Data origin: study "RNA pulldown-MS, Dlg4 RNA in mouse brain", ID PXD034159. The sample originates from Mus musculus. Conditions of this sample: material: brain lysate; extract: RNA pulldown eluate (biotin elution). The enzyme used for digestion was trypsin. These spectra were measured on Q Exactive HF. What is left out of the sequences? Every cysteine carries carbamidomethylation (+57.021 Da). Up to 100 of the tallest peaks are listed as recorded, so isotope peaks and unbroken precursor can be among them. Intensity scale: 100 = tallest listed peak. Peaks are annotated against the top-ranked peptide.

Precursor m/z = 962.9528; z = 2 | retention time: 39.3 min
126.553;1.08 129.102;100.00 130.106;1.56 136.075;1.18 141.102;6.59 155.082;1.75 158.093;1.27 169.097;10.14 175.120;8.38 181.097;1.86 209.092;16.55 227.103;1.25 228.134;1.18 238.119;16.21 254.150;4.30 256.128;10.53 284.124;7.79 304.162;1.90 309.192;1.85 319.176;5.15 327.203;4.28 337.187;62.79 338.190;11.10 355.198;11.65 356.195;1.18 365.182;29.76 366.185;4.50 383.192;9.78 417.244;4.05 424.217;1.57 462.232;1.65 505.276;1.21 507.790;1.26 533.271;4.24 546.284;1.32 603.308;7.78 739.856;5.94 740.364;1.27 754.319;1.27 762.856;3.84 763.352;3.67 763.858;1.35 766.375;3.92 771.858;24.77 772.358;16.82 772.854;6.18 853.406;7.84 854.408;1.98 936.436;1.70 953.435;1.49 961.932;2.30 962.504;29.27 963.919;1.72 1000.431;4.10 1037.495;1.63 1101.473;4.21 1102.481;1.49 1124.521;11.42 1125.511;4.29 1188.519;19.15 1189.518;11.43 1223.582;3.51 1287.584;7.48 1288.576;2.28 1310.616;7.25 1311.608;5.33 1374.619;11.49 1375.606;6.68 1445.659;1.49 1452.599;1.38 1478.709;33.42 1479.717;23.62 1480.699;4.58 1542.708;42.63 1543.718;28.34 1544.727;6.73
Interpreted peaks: 175.120 is y1+ +R | 304.162 is y2+ +E | 417.244 is y3+ +L | 546.284 is y4+ +E | 603.308 is y5+ +G | 766.375 is y6+ +Y | 853.406 is y7+ +S | 1000.431 is y8+ +M(ox) | 1188.519 is y10+ +ST | 1287.584 is y11+ +V | 1374.619 is y12+ +S | 1445.659 is y13+ +A | 1542.708 is y14+ +P | 771.858 is y14++ | 227.103 is b2+ +EP | 284.124 is b3+ +G | 383.192 is b4+ +V | 158.093 is y1-NH3+ | 936.436 is y8-CH4SO+ | 1037.495 is y9-CH4SO+ | 1124.521 is y10-CH4SO+ | 1223.582 is y11-CH4SO+ | 1310.616 is y12-CH4SO+ | 1478.709 is y14-CH4SO+ | 739.856 is y14-CH4SO++ | 762.856 is y14-H2O++ | 209.092 is b2-H2O+ | 365.182 is b4-H2O+ | 462.232 is b5-H2O+ | 533.271 is b6-H2O+ | 256.128 is a3+ | 355.198 is a4+ | 141.102 is internal PA-CO | 155.082 is internal PG | 169.097 is internal PA | 254.150 is internal PGV | 136.075 is immonium Y | 366.185 is b4-H2O+ isotope | 763.352 is y14-H2O++ isotope | 763.858 is y14-H2O++ 2nd isotope | 772.358 is y14++ isotope | 772.854 is y14++ 2nd isotope | 854.408 is y7+ isotope | 1189.518 is y10+ isotope | 1311.608 is y12-CH4SO+ isotope | 1479.717 is y14-CH4SO+ isotope | 1543.718 is y14+ isotope | 1544.727 is y14+ 2nd isotope
First choice: EPGVPASVSTM(ox)SYGELER
Assignment confidence: confident
Modified residues: oxidation on M11
Calculated mass: 1923.8884 Da
Intensity explained: 62%
Organism: Mus musculus
Neutral mass: 1923.891 Da
Residues whose order the peaks leave open: E1-P2, S9-T10